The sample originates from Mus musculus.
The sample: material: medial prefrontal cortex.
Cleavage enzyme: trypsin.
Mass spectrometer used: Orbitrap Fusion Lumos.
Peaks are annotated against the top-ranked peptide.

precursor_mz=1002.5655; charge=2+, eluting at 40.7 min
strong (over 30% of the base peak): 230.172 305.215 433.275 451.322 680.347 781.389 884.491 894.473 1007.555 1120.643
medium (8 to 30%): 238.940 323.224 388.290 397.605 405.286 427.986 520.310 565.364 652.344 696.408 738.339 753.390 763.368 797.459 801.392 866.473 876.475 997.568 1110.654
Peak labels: 305.215 -> cleaved tag; 405.286 -> a1+; 433.275 -> b1+; 451.322 -> y1+; 520.310 -> b2+; 565.364 -> y2+; 652.344 -> a3+; 680.347 -> b3+; 696.408 -> y3+; 753.390 -> a4+; 763.368 -> b4-H2O+; 781.389 -> b4+; 797.459 -> y4+; 866.473 -> y5-H2O+; 876.475 -> b5-H2O+; 884.491 -> y5+; 894.473 -> b5+; 997.568 -> y6+; 1007.555 -> b6+; 1110.654 -> y7+; 1120.643 -> b7+
Possible peptides:
1) (tmtpro)-QSC(cam)TILISTMNK(tmtpro)	near certain, 99%
Mods: a TMTpro tag on the N-terminus, carbamidomethylation on C3 and a TMTpro tag on K12 | Elemental formula: C73[13C]14H152N18[15N]4O26S2 | Monoisotopic mass: 2003.1041 Da | Mass error: +6.2 ppm | Matched intensity: 85% | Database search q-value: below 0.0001 | Protein match: Dynactin subunit 1 (Dctn1, O08788) | Location: 891-902 | Taxon: Mus musculus | Stretches of unproven order: none